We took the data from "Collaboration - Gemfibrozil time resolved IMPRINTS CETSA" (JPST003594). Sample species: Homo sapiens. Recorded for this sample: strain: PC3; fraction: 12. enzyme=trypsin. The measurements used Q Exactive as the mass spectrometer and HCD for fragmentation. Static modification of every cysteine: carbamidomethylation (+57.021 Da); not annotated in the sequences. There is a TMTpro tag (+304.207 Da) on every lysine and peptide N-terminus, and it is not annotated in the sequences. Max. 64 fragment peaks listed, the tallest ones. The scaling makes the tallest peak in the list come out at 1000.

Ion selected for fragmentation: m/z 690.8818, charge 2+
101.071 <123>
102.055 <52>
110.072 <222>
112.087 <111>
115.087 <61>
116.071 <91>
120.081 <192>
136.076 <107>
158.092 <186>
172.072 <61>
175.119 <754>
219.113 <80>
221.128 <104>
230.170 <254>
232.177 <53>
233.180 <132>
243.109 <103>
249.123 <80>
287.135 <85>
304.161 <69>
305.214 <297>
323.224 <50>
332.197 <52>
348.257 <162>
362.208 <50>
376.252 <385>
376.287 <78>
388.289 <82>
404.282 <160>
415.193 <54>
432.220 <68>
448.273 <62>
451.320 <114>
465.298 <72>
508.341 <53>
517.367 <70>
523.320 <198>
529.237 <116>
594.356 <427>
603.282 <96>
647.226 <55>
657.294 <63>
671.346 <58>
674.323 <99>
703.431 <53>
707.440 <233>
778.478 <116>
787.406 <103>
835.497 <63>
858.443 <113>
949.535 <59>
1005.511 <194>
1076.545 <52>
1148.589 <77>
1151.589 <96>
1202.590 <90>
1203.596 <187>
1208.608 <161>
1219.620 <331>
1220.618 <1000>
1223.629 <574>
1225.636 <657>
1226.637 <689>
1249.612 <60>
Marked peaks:
  175.119 y1 +R
  304.161 y2 +E
  432.220 y3 +Q
  603.282 y5 +GN
  674.323 y6 +A
  787.406 y7 +L
  858.443 y8 +A
  1005.511 y9 +F
  376.252 b1 +A
  523.320 b2 +F
  594.356 b3 +A
  707.440 b4 +L
  778.478 b5 +A
  835.497 b6 +G
  949.535 b7 +N
  158.092 y1-NH3
  287.135 y2-NH3
  415.193 y3-NH3
  529.237 y4-NH3
  657.294 y6-NH3
  348.257 a1
  243.109 int(AGN)
  332.197 int(FAL)
  101.071 imm(Q)
  102.055 imm(E)
  112.087 imm(R-NH3)
  120.081 imm(F)
  305.214 tag ion
Candidates:
1) AFALAGNQER (confidence 0.99)
Calculated mass: 1379.7482 Da | Bond coverage: 9 of 9 | Precursor neutral mass: 1379.749 Da